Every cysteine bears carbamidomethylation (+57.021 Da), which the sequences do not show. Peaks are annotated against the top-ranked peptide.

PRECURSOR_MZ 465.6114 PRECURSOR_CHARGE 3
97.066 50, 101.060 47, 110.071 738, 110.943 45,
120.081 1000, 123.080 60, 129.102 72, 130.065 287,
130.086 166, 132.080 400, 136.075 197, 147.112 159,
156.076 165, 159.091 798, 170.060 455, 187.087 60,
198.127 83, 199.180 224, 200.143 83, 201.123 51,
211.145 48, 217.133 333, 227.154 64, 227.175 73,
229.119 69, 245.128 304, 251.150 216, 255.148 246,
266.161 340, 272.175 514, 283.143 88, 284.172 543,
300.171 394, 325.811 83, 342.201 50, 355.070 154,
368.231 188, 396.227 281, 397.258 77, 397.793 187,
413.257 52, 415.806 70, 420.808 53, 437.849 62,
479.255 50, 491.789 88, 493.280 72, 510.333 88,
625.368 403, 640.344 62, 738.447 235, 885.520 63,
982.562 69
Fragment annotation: 147.112 y(1)+, 284.172 y(2)+, 397.258 y(3)+, 510.333 y(4)+, 625.368 y(5)+, 738.447 y(6)+, 885.520 y(7)+, 982.562 y(8)+, 491.789 y(8)++, 300.171 b(2)+, 413.257 b(3)+, 129.102 y(1)-H2O+, 130.086 y(1)-NH3+, 266.161 y(2)-H2O+, 272.175 a(2)+, 199.180 internal LI-CO, 201.123 internal ID-CO, 211.145 internal IP, 217.133 internal PF-CO, 227.175 internal LI, 229.119 internal ID, 245.128 internal PF, 251.150 internal LH, 342.201 internal IDL, 110.071 immonium H, 120.081 immonium F, 159.091 immonium W
First choice: WLIPFIDLLHK 0.99
Precursor mass error: +0.1 ppm | Intensity explained: 67% | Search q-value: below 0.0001 | Precursor neutral mass: 1393.812 Da | Order not shown by the fragments: W1-L2

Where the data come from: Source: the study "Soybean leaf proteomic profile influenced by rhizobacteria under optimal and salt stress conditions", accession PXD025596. Sample from Glycine max. The sample: material: leaf; setting: growth chamber, vermiculite; time: 28 days after planting. Digestion: trypsin. The experiment used Q Exactive HF as its mass spectrometer.